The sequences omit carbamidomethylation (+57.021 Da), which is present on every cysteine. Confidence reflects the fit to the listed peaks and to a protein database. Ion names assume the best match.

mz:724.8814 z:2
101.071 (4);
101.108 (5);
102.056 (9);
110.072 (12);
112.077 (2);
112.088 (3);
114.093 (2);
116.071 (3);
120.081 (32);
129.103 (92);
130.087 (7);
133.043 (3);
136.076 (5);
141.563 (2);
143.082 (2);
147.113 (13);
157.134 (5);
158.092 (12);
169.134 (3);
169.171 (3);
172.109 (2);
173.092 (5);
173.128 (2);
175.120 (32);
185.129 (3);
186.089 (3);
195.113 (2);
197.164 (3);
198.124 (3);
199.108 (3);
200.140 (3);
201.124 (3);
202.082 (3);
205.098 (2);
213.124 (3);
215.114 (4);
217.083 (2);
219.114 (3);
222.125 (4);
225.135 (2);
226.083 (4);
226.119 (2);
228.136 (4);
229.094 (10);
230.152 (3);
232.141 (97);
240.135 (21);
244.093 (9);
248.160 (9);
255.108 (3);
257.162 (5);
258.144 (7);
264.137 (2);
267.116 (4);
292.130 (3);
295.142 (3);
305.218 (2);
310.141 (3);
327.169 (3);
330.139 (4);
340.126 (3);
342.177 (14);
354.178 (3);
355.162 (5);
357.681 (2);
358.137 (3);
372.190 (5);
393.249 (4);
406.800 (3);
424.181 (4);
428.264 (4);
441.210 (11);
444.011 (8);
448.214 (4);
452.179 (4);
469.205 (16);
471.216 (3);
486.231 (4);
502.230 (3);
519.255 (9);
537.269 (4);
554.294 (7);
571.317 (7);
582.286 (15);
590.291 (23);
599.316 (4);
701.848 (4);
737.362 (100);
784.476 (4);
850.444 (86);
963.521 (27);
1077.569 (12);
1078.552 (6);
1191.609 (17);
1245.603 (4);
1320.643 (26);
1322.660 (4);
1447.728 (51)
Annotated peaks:
ion	m/z
y1	175.120
y2	232.141
y4	448.214
y5	519.255
y6	590.291
y7	737.362
y8	850.444
y9	963.521
y10	1077.569
y11	1191.609
y12	1320.643
b2	258.144
b3	372.190
b4	486.231
b5	599.316
y1-NH3	158.092
y2-NH3	215.114
y3-NH3	330.139
y5-NH3	502.230
b2-H2O	240.135
b3-H2O	354.178
b3-NH3	355.162
b4-NH3	469.205
b5-NH3	582.286
a1	101.108
a2	230.152
a5	571.317
internal-AA	143.082
internal-AT	173.092
internal-NL-CO	200.140
internal-TD	217.083
internal-FA	219.114
internal-EN-H2O	226.083
internal-NL	228.136
internal-NN	229.094
internal-EN	244.093
internal-ENN-H2O	340.126
internal-NNL	342.177
internal-ENN	358.137
imm. E	102.056
imm. R-NH3	112.088
imm. F	120.081
Peptide candidates:
  KENNLIFAATDGR: 99%
Elemental formula: C62H101N19O21; Theoretical neutral mass: 1447.7419 Da; Backbone bonds with an ion: 11 of 12; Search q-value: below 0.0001

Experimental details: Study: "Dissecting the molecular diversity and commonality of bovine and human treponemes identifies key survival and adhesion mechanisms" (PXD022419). Cleavage enzyme: trypsin. Data were collected on Q Exactive.